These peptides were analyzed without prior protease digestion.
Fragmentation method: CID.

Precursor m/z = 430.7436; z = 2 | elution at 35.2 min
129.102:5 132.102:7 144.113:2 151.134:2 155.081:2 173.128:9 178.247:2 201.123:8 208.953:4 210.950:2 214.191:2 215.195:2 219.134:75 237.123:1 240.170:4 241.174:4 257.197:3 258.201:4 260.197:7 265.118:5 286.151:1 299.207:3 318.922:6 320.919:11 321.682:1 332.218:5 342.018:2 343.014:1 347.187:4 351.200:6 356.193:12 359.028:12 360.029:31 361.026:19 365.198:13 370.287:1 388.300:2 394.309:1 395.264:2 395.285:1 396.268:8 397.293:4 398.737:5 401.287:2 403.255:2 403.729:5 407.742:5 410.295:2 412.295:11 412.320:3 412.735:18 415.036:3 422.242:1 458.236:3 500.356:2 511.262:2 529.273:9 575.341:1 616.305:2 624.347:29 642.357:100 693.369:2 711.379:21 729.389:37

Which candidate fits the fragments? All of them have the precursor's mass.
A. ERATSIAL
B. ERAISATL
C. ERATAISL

Selected: C, ERATAISL.

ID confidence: 99%
Marked peaks: 132.102 [y1]; 201.123 [y2-H2O]; 219.134 [y2]; 286.151 [b2]; 321.682 [b6^2]; 332.218 [y3]; 356.193 [b7-H2O^2]; 365.198 [b7^2]; 403.255 [y4]; 458.236 [b4]; 511.262 [b5-H2O]; 529.273 [b5]; 575.341 [y6]; 624.347 [b6-H2O]; 642.357 [b6]; 711.379 [b7-H2O]; 729.389 [b7]